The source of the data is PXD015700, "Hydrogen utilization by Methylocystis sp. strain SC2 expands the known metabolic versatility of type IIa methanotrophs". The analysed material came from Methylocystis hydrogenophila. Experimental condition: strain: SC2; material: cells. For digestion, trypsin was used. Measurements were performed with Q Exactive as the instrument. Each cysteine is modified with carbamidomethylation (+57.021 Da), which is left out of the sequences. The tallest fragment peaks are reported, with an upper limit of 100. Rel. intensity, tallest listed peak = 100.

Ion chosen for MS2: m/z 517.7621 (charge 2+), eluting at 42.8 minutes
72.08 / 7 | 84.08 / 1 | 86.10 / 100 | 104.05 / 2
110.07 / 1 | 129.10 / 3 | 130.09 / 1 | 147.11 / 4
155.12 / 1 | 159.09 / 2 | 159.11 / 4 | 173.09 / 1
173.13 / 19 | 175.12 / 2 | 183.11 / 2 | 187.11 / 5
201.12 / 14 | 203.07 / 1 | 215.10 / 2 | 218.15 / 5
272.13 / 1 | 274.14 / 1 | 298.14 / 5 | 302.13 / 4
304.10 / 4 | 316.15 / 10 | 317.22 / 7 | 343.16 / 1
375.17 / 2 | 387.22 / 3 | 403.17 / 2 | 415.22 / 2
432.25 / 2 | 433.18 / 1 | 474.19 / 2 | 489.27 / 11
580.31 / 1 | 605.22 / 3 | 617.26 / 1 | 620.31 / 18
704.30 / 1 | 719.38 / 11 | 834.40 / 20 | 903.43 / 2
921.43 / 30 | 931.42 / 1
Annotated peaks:
86.10,Imm-L/I
921.43,y9
834.40,y8
173.13,a2
620.31,y6
201.12,b2
719.38,y7
489.27,y5
316.15,b3
72.08,Imm-V
317.22,y3
218.15,y2
298.14,b3-H2O
187.11,internal DV-CO
147.11,y1
302.13,internal SDV
304.10,internal MGD
387.22,a4
129.10,y1-H2O
403.17,internal DVMG
903.43,y9-H2O
432.25,y4
215.10,internal DV
104.05,Imm-M
183.11,b2-H2O
415.22,b4
84.08,Imm-K-NH3
203.07,internal SD
343.16,internal GDVA
272.13,internal GDV
130.09,y1-NH3
433.18,internal SDVM
Likeliest peptide: ISDVMGDVAK
Probability correct: 0.99
Monoisotopic mass: 1033.5114 Da
Precursor error: -1.7 ppm
Share of listed intensity explained: 93%
Residues the ladder does not order: none